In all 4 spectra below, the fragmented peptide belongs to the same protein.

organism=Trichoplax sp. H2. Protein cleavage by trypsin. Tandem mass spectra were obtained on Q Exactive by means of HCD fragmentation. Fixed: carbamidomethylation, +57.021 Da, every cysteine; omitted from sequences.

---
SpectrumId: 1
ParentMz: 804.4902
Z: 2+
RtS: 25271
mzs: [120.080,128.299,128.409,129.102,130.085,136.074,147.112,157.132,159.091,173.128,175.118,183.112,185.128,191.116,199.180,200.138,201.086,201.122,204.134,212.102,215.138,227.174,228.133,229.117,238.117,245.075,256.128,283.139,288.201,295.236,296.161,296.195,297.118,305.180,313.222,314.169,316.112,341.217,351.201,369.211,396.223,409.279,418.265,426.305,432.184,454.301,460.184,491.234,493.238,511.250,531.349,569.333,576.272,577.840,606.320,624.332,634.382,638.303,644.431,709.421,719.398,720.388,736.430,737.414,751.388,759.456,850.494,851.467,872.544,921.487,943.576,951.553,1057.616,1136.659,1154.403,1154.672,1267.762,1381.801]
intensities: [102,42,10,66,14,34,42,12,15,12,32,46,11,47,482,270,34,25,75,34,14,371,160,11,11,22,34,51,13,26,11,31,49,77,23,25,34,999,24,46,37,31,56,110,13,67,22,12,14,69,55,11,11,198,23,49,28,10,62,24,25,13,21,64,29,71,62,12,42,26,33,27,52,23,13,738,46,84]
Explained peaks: 129.102 [y1-H2O], 130.085 [y1-NH3], 147.112 [y1], 157.132 [int(AL-CO)], 185.128 [int(AL)], 199.180 [a2], 200.138 [int(IN-CO)], 201.122 [int(LD-CO)], 204.134 [y2], 212.102 [int(PN)], 215.138 [int(LT)], 227.174 [b2], 228.133 [int(IN)], 229.117 [int(LD)], 283.139 [int(PNA)], 305.180 [y3], 313.222 [a3], 341.217 [b3], 396.223 [int(LPNA)], 418.265 [y4], 426.305 [a4], 454.301 [b4], 511.250 [int(PNALD)], 531.349 [y5], 569.333 [y11-NH3++], 577.840 [y11++], 624.332 [int(PNALDL)], 634.382 [y12++], 644.431 [y6], 719.398 [b7-NH3], 736.430 [b7], 759.456 [y7], 872.544 [y8], 943.576 [y9], 1057.616 [y10], 1136.659 [y11-H2O], 1154.672 [y11], 1267.762 [y12], 1381.801 [y13]
ID: LINLPNALDLLLTGK
ID confidence: almost certain

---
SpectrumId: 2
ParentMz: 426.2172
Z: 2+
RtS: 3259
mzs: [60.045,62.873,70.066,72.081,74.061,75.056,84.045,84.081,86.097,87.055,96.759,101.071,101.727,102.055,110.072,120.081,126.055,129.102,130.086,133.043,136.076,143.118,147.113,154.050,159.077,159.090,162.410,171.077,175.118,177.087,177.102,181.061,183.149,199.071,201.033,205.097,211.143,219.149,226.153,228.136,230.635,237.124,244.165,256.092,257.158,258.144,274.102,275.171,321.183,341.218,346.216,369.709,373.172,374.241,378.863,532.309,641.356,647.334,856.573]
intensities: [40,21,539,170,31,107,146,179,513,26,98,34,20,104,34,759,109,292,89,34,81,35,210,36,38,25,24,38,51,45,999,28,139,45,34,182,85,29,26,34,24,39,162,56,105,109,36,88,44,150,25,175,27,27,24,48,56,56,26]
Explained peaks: 60.045 [imm S], 72.081 [imm V], 84.045 [imm Q-NH3], 84.081 [imm K-NH3], 101.071 [imm Q], 120.081 [imm F], 129.102 [y1-H2O], 130.086 [y1-NH3], 147.113 [y1], 159.077 [int(SA)], 177.102 [a2], 205.097 [b2], 228.136 [int(VQ)], 256.092 [int(DSA-H2O)], 257.158 [y2-H2O], 258.144 [y2-NH3], 274.102 [int(DSA)], 275.171 [y2], 373.172 [int(DSAV)], 374.241 [y3], 532.309 [y5], 647.334 [y6]
ID: GFDSAVQK
ID confidence: almost certain

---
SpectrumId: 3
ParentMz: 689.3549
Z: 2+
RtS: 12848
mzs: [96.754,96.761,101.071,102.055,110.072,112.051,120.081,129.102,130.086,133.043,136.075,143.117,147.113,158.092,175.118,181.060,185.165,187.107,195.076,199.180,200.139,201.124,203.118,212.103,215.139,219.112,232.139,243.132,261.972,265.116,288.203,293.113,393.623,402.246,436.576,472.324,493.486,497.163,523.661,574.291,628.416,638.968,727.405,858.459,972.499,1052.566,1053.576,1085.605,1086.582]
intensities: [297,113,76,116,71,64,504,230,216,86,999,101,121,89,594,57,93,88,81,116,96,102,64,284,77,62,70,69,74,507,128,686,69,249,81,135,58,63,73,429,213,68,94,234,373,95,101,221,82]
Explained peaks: 102.055 [imm E], 136.075 [imm Y], 158.092 [y1-NH3], 175.118 [y1], 215.139 [int(EI-CO)], 243.132 [int(EI)], 265.116 [a2], 288.203 [y2], 293.113 [b2], 472.324 [y4], 628.416 [y6], 858.459 [y8], 972.499 [y9], 1085.605 [y10]
ID: YEINDDGVAILR
ID confidence: almost certain

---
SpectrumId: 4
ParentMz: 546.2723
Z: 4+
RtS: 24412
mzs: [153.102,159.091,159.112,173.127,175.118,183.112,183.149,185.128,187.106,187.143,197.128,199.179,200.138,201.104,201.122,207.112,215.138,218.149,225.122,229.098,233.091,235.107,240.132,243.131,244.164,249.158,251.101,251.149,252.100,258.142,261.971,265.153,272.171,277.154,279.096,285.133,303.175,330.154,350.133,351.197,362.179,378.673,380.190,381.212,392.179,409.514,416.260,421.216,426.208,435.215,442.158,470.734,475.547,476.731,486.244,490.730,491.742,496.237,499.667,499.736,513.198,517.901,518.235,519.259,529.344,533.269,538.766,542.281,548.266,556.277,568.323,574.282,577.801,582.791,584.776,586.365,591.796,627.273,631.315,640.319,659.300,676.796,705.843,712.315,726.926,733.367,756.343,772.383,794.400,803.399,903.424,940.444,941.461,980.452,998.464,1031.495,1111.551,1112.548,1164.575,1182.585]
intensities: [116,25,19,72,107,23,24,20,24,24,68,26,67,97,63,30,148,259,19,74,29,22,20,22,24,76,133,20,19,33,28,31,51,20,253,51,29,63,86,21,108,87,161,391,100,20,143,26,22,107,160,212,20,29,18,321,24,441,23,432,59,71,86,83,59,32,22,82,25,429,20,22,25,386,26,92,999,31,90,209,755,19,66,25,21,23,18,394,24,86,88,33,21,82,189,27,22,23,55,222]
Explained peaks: 185.128 [int(IA)], 200.138 [y2-H2O], 201.104 [int(PM-CO)], 201.122 [y2-NH3], 207.112 [int(YA-CO)], 215.138 [a2], 218.149 [y2], 225.122 [b2-H2O], 229.098 [int(PM)], 235.107 [int(YA)], 243.131 [b2], 249.158 [int(LY-CO)], 251.101 [int(YD-CO)], 251.149 [int(IH)], 277.154 [int(LY)], 279.096 [int(YD)], 330.154 [y5++], 350.133 [int(DYA)], 362.179 [b3-H2O], 380.190 [b3], 381.212 [y3], 392.179 [int(LYD)], 426.208 [b7-H2O++], 435.215 [b7++], 442.158 [int(YDY)], 490.730 [b8-H2O++], 496.237 [y4], 499.736 [b8++], 513.198 [int(YDYA)], 556.277 [b9++], 582.791 [b10-H2O++], 591.796 [b10++], 631.315 [b11-H2O++], 640.319 [b11++], 659.300 [y5], 705.843 [b12++], 772.383 [y6], 903.424 [y7], 980.452 [b8-H2O], 998.464 [b8], 1111.551 [b9], 1112.548 [b9 isotope], 1164.575 [b10-H2O], 1182.585 [b10]
ID: EIHGERFEIAPMLYDYAK
ID confidence: almost certain

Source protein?
enoyl-CoA hydratase (TRIADDRAFT_58079, B3S2M5, Trichoplax adhaerens).

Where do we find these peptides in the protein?
YEINDDGVAILR (12-23), LINLPNALDLLLTGK (160-174), GFDSAVQK (542-549), EIHGERFEIAPMLYDYAK (710-727).

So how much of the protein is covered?
Residue count: 53 covered of 737 total (7%).